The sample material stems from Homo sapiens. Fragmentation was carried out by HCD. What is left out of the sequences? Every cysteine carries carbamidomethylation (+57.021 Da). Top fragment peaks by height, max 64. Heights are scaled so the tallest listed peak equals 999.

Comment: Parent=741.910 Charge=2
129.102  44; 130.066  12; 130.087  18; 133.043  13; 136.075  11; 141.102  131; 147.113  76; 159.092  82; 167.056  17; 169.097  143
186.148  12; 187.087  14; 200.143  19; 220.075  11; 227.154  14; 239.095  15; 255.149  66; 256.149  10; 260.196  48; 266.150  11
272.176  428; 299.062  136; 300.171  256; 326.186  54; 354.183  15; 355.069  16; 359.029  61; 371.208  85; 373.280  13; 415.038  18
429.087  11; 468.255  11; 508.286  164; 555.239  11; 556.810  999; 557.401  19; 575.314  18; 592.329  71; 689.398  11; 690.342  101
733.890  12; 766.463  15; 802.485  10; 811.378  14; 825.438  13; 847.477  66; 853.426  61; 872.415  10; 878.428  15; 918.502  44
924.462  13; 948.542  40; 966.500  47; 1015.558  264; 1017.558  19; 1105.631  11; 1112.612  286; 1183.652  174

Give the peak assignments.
[(129.10, "y1-H2O"), (130.09, "y1-NH3"), (133.04, "immonium C(cam)"), (141.10, "int(AP-CO)"), (147.11, "y1"), (159.09, "immonium W"), (169.10, "int(AP)"), (260.20, "y2"), (266.15, "int(APP)"), (272.18, "a2"), (300.17, "b2"), (371.21, "b3"), (373.28, "y3"), (508.29, "y10++"), (556.81, "y11++"), (592.33, "y12++"), (689.40, "y6"), (847.48, "y8"), (918.50, "y9"), (1015.56, "y10"), (1112.61, "y11"), (1183.65, "y12")]

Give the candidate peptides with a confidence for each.
1) WIAPPAGTGCVILK, secure

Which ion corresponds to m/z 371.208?
What appears at m/z 371.208 is b3, namely the first 3 residues (WIA), charge 1+.

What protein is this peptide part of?
Spondin-1 (SPON1, Q9HCB6), residues 147 to 160.